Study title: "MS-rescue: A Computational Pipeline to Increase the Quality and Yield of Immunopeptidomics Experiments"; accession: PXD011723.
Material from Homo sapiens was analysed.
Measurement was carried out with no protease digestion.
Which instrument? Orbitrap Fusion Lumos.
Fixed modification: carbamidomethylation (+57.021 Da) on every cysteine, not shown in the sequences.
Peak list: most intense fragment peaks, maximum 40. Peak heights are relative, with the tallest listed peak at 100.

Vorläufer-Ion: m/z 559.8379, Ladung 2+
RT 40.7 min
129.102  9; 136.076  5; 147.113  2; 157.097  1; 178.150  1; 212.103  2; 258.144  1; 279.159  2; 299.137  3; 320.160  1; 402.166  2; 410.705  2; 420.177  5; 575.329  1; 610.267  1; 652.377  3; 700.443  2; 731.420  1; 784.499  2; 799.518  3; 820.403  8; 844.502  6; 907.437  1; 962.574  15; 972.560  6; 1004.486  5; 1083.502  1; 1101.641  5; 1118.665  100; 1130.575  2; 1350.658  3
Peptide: GVYVRVGLQK
Est. probability: 0.99
Runners-up: nothing close
PTMs: none
Theoretical neutral mass: 1117.6608 Da
Mass error: +0.4 ppm
Protein: Diacylglycerol kinase theta (DGKQ, P52824)
Location: 777-786
Taxon: Homo sapiens
Order not shown by the fragments: G1-V2, V6-G7
Fragment ions: {"129.102": "a2", "136.076": "immonium Y", "147.113": "y1", "157.097": "b2", "258.144": "y2-NH3", "320.160": "b3", "575.329": "b5", "700.443": "y6", "731.420": "b7", "799.518": "y7", "844.502": "b8", "962.574": "y8", "972.560": "b9", "1118.665": "p"}